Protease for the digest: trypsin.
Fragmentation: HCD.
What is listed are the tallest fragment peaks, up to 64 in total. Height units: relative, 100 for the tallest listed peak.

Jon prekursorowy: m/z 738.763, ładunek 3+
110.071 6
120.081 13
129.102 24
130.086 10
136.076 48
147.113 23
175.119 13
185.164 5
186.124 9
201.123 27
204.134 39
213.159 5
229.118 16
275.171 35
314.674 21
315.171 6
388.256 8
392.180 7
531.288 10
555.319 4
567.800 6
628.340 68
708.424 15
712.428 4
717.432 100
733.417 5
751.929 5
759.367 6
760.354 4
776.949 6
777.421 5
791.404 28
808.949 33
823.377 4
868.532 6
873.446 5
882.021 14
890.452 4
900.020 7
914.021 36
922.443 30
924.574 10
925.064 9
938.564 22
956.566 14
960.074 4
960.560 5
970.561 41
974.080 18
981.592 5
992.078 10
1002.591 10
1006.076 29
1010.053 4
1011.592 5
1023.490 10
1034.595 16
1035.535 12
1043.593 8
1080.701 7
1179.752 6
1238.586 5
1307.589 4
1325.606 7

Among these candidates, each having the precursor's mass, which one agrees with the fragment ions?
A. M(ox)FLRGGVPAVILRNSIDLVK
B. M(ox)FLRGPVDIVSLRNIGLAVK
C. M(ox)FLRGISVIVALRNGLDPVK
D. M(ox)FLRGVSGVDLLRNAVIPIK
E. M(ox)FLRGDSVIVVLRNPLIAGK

E, namely M(ox)FLRGDSVIVVLRNPLIAGK.

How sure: 99%
Assignments: p-CH4SO+++ (717.43), b17++ (970.56), y2 (204.13), b16++ (914.02), y3 (275.17), b14++ (808.95), b8 (922.44), b18++ (1006.08), y1-H2O (129.10), y1 (147.11), b19++ (1034.60), imm. F (120.08), b9 (1035.54), y1-NH3 (130.09), y2-H2O (186.12), y4 (388.26), y10 (1080.70), y8 (868.53), b10++ (567.80), y11 (1179.75), b13++ (751.93), b7 (823.38), y7 (712.43)
Probably mixed in: DLYANTVLSGGTTMYPGIADR (3+, m/z 739.02): y1 (175.12), b2 (229.12), b3 (392.18), y5 (531.29), y6 (628.34), y7 (791.40), y9 (1023.49), y12 (1238.59), y13 (1325.61)